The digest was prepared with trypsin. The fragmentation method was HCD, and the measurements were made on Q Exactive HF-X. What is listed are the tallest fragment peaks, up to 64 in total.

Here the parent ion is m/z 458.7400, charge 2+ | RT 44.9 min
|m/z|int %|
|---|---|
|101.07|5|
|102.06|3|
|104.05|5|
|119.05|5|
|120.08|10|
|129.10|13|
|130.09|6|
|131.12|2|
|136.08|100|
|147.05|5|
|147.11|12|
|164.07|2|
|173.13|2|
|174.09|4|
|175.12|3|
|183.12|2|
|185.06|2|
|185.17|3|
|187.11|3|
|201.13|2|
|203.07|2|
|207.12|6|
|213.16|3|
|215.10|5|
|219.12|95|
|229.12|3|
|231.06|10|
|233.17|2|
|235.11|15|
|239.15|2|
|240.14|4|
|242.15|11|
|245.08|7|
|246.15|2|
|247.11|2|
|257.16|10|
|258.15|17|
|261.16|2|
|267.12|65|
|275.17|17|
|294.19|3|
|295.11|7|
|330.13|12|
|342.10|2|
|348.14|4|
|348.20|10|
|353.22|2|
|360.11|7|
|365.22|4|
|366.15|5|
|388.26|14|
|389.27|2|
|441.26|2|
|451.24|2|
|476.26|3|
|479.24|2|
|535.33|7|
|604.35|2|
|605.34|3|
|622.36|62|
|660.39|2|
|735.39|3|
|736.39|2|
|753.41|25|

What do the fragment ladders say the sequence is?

Precursor (2+) at m/z 458.7400: neutral mass 915.465 Da.

y series read C-terminus first; origin at water plus a proton (19.018):
y1 147.11: +128.09 = K
y2 275.17: +128.06 = Q
y3 388.26: +113.09 = L/I
y4 535.33: +147.07 = F
y5 622.36: +87.03 = S
y6 753.41: +131.05 = M
Delta (MH+ - last y): 163.06 = Y

Record: peptide YMSFLQK, matched; mass 915.452 Da, calculated. The masses do not tell L from I, so that choice is not read from the ladders.

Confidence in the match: almost certain
Matched peaks:
- Imm-Q, 101.07
- Imm-M, 104.05
- Imm-F, 120.08
- y1-H2O, 129.10
- y1-NH3, 130.09
- Imm-Y, 136.08
- y1, 147.11
- int(SF-CO), 207.12
- int(FL-CO), 233.17
- int(SF), 235.11
- int(LQ), 242.15
- y2-H2O, 257.16
- y2-NH3, 258.15
- int(FL), 261.16
- a2, 267.12
- y2, 275.17
- b2, 295.11
- int(MSF-H2O), 348.14
- int(SFL), 348.20
- int(MSF), 366.15
- y3, 388.26
- int(SFLQ), 476.26
- int(MSFL), 479.24
- y4, 535.33
- y5-H2O, 604.35
- y5-NH3, 605.34
- y5, 622.36
- y6-H2O, 735.39
- y6-NH3, 736.39
- y6, 753.41